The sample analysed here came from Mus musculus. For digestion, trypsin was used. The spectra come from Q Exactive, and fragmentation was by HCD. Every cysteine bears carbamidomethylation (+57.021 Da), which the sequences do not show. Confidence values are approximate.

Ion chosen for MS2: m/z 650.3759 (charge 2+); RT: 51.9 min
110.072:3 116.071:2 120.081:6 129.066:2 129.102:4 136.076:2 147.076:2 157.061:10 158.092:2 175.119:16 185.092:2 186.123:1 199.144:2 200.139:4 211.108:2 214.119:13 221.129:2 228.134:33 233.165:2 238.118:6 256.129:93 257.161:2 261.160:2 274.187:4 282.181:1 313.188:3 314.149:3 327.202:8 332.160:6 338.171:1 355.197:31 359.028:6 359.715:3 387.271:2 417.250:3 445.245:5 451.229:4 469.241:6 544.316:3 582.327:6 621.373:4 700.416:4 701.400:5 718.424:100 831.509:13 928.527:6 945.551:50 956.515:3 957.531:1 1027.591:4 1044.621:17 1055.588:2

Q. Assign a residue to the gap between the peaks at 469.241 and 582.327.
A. Observed difference: 113.086. Matching residue: leucine or isoleucine (L/I). Residue mass: 113.084.

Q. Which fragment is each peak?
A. 120.081 = immonium F, 129.066 = a1, 157.061 = b1, 158.092 = y1-NH3, 175.119 = y1, 185.092 = int(PS), 186.123 = int(VN-CO), 199.144 = int(VV), 214.119 = int(VN), 228.134 = a2, 233.165 = int(FI-CO), 238.118 = b2-H2O, 256.129 = b2, 257.161 = y2-NH3, 261.160 = int(FI), 274.187 = y2, 313.188 = int(VVN), 314.149 = int(PSF-H2O), 327.202 = a3, 332.160 = int(PSF), 338.171 = b3-NH3, 355.197 = b3, 359.715 = y6 2+, 387.271 = y3, 445.245 = int(IPSF), 451.229 = b4-H2O, 469.241 = b4, 544.316 = int(PSFIV), 582.327 = b5, 621.373 = y5, 700.416 = y6-H2O, 701.400 = y6-NH3, 718.424 = y6, 831.509 = y7, 928.527 = y8-NH3, 945.551 = y8, 1027.591 = y9-NH3, 1044.621 = y9

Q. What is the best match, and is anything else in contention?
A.
#1 (+27.99)-QVVNIPSFIVR, high

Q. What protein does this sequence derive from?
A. Small ribosomal subunit protein uS4 (Rps9, Q6ZWN5), residues 140 to 150.